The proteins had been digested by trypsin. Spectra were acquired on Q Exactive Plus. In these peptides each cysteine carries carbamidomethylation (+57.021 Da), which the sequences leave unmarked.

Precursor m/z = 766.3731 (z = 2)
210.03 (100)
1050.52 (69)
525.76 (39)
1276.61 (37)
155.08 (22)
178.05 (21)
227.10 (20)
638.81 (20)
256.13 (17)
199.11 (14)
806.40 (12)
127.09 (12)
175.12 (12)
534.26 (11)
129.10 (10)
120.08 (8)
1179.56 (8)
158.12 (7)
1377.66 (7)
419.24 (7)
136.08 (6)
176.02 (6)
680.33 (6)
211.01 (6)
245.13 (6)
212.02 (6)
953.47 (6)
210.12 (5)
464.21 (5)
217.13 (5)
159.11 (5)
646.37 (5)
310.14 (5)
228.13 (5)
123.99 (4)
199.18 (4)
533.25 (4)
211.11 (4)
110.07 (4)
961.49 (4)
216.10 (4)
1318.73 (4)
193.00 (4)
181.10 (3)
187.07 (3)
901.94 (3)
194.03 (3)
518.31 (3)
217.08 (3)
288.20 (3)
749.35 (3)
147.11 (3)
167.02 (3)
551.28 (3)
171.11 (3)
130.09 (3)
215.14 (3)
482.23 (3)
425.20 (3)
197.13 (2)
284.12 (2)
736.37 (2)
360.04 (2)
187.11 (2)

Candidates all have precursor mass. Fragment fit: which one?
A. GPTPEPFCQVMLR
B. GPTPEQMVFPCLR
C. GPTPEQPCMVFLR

Answer: A

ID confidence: very strong
Fragment annotation: imm. F 120.08; a2 127.09; b2 155.08; internal-PT-28 171.11; y1 175.12; internal-PT-18 181.10; internal-PT 199.11; internal-PF-28 217.13; internal-PE 227.10; a3 228.13; internal-PF 245.13; b3 256.13; y2 288.20; y3 419.24; internal-PTPE 425.20; b5-18 464.21; b5 482.23; y4 518.31; y8^2 525.76; y10^2 638.81; y5 646.37; y11-18^2 680.33; y6 806.40; y7 953.47; y8 1050.52; y9 1179.56; y10 1276.61; y11 1377.66